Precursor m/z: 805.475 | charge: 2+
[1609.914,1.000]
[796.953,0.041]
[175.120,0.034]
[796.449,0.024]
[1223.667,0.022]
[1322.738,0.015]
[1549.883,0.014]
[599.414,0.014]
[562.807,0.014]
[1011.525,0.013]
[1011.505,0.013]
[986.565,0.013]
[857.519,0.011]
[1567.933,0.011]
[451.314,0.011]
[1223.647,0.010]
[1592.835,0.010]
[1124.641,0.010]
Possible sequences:
1) [iTRAQ8plex]-YREEELVVLR (confidence 0.99)
Modifications: an iTRAQ 8-plex tag on the N-terminus
Molecular formula: C65[13C]7H120N19[15N]O21
Bond coverage: 7 of 9
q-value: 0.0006
Organism: Arachis hypogaea
Order taken from the database: Y1-R2
Interpreted peaks:
mz,ion
796.95,parent-NH3++
175.12,y1
796.45,parent-H2O++
1223.67,b7
1322.74,b8
599.41,y5
562.81,b6++
1011.51,b5
986.57,y8
857.52,y7
1124.64,y9-H2O

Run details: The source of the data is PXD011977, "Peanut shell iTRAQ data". Derived from Arachis hypogaea. Recorded for this sample: run type: fraction series; material: shell; extract: high-pH reversed-phase peptide fraction; itraq channels: mixed treatment conditions. The proteins underwent trypsin digestion. Mass spectrometer: TripleTOF 5600.